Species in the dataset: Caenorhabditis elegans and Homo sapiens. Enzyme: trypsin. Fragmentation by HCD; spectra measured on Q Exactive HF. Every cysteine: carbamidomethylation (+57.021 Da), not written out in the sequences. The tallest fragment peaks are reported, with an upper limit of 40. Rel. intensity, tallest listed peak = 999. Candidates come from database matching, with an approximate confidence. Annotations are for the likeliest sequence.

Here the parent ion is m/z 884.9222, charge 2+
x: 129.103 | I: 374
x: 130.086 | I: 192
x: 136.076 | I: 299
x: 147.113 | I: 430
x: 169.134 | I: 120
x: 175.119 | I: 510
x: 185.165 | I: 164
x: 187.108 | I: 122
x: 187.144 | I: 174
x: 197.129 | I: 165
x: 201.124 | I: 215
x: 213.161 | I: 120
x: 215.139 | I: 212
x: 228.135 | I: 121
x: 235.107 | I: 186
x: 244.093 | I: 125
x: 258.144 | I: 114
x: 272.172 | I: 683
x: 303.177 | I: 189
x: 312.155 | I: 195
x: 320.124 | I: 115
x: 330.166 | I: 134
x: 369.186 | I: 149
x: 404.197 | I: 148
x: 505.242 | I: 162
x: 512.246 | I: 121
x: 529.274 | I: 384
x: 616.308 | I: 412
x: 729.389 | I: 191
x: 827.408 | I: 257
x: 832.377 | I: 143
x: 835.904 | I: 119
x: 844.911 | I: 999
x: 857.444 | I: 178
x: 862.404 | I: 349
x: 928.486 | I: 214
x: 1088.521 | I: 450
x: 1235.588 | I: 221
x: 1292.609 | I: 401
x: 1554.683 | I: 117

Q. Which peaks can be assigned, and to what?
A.
- y1, 175.12
- y9, 1088.52
- y5, 616.31
- y11, 1292.61
- y4, 529.27
- y10, 1235.59
- internal LS, 201.12
- y8, 928.49
- b2, 215.14
- b3-H2O, 312.16
- y6, 729.39
- y2, 303.18
- y7, 857.44
- a2, 187.14
- b2-H2O, 197.13
- b3, 330.17
- y4-NH3, 512.25
- y13, 1554.68
- internal DFG, 320.12

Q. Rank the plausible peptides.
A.
1) LTDFGFCAQLSPEQR | 99%